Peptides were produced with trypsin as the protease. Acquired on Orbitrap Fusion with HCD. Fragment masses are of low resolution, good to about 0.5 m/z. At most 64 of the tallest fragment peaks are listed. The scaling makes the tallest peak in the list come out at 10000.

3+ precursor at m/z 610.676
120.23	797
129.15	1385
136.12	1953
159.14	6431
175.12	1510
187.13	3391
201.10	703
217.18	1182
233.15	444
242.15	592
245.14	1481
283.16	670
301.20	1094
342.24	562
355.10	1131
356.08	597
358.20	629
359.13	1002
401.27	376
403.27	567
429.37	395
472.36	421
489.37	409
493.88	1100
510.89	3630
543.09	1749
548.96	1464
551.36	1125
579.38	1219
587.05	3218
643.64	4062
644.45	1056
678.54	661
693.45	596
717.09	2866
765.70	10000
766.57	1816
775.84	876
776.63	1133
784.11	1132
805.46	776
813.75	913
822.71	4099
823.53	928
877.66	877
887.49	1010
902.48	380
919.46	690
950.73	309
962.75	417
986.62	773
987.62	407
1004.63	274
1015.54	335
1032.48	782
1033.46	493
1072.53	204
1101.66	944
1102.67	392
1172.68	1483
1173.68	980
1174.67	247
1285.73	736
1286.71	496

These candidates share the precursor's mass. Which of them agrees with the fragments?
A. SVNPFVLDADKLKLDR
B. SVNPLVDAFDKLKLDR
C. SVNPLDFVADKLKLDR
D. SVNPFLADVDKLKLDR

The answer is D, SVNPFLADVDKLKLDR. The number of matched b and y ions is 11 for A, 10 for B, 10 for C and 17 for D.

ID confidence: 99%
Peak annotations: 175.12 y1+; 403.27 y3+; 644.45 y5+; 887.49 y7+; 986.62 y8+; 493.88 y8++; 1101.66 y9+; 551.36 y9++; 1172.68 y10+; 587.05 y10++; 1285.73 y11+; 643.64 y11++; 717.09 y12++; 765.70 y13++; 510.89 y13+++; 822.71 y14++; 548.96 y14+++; 187.13 b2+; 301.20 b3+; 283.16 b3-H2O+; 159.14 a2+; 120.23 immonium F; 987.62 y8+ M+1; 1102.67 y9+ M+1; 1173.68 y10+ M+1; 1286.71 y11+ M+1